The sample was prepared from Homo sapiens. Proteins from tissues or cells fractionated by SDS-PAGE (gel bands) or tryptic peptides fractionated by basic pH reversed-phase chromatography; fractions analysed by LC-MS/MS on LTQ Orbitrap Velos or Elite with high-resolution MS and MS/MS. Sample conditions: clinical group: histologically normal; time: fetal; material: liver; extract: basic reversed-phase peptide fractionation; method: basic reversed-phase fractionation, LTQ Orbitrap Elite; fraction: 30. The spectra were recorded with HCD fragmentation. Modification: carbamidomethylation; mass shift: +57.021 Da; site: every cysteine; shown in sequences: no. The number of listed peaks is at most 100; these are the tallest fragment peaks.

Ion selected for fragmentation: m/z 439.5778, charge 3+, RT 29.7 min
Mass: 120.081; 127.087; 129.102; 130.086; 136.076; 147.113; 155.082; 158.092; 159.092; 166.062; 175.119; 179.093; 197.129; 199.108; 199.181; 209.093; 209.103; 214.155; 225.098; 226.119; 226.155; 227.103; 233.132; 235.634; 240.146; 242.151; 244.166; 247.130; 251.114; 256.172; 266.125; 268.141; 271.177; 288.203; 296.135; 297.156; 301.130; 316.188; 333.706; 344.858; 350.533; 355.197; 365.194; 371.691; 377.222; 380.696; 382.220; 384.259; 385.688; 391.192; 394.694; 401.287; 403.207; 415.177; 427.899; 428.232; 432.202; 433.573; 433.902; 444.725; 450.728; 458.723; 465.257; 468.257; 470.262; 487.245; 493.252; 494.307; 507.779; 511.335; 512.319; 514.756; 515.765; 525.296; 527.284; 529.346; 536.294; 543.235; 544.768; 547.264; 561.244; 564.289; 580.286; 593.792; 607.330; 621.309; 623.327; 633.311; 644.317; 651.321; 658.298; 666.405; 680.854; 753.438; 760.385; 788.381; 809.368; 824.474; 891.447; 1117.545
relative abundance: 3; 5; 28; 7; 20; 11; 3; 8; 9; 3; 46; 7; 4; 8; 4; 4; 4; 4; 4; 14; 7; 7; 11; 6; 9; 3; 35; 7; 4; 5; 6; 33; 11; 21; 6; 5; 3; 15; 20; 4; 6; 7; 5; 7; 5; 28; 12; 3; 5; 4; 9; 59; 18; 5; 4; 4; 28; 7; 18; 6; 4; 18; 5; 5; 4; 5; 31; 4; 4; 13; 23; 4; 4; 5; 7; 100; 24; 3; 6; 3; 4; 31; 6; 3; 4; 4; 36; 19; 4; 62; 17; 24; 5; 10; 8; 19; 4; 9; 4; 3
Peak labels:
y1 +R 175.119
y2 +L 288.203
y3 +L 401.287
y4 +Q 529.346
y5 +H 666.405
y5^2 333.706
y6 +S 753.438
y6^2 377.222
y7 +A 824.474
y9^2 +PQ 525.296
y9^3 350.533
b2 +[Gln->pyro-Glu]-QR 268.141
b3 +P 365.194
b4 +Q 493.252
b4^2 247.130
b5 +A 564.289
b6 +S 651.321
b7 +H 788.381
b7^2 394.694
b8^2 +Q 458.723
y1-NH3 158.092
y2-NH3 271.177
y3-NH3 384.259
y4-H2O 511.335
y4-NH3 512.319
y8-NH3^2 468.257
b2-NH3 251.114
b5-NH3 547.264
b6-H2O 633.311
b7-H2O^2 385.688
a2 240.146
a4 465.257
a5 536.294
a6 623.327
a7 760.385
parent-H2O^3 433.573
parent-NH3^3 433.902
int. QL-CO 214.155
int. SH 225.098
int. PQ 226.119
int. QL 242.151
int. HQ 266.125
int. ASH 296.135
int. PQA 297.156
int. RPQ 382.220
Interpretation: [Gln->pyro-Glu]-QRPQASHQLLR [0.99]
Calculated monoisotopic mass: 1315.7109 Da
Precursor mass error: +0.5 ppm
Protein match: Uroporphyrinogen decarboxylase (UROD, P06132)
Residues: 183-193
Order taken from the database: Q1-R2